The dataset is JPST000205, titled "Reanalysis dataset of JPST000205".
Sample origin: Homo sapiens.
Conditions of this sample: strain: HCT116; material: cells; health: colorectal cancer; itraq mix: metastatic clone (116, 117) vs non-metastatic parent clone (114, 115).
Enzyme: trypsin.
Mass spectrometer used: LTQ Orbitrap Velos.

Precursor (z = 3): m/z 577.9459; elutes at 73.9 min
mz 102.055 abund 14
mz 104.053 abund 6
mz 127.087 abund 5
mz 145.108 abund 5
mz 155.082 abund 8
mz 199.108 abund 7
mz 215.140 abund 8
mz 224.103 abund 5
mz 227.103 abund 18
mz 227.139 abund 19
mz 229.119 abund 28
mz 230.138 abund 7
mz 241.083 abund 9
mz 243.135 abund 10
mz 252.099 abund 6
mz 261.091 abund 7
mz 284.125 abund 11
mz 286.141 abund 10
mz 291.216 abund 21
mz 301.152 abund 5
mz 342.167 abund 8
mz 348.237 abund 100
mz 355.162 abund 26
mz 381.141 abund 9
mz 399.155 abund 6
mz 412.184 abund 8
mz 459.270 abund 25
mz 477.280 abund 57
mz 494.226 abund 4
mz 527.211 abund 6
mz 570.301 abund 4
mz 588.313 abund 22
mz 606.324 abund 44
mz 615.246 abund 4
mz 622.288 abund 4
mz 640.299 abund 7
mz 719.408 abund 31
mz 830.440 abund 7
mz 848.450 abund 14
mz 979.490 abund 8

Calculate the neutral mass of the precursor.
1730.816 Da; that is (m/z − 1.00728) times 3.

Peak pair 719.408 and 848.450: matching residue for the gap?
With a residue mass of 129.043, glutamate (E) matches the gap of 129.042.

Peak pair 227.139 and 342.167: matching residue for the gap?
Spacing 115.028 -> aspartate (D), residue mass 115.027.

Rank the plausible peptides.
(+42.01)-ALDGPEQMELEEGK(+144.10)
How sure: 99%
Other possibilities: n/a

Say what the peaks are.
102.055 immonium E | 104.053 immonium M | 127.087 int(GP-CO) | 145.108 tag ion | 155.082 int(GP) | 199.108 int(PE-CO) | 215.140 int(EL-CO) | 227.103 int(PE) | 227.139 b2 | 229.119 int(LD) | 230.138 y3-H2O++ | 243.135 int(EL) | 261.091 int(ME) | 284.125 int(GPE) | 286.141 int(LDG) | 291.216 y1 | 342.167 b3 | 348.237 y2 | 355.162 int(PEQ) | 399.155 int(DGPE) | 412.184 int(GPEQ) | 459.270 y3-H2O | 477.280 y3 | 588.313 y4-H2O | 606.324 y4 | 615.246 int(PEQME) | 719.408 y5 | 830.440 y6-H2O | 848.450 y6 | 979.490 y7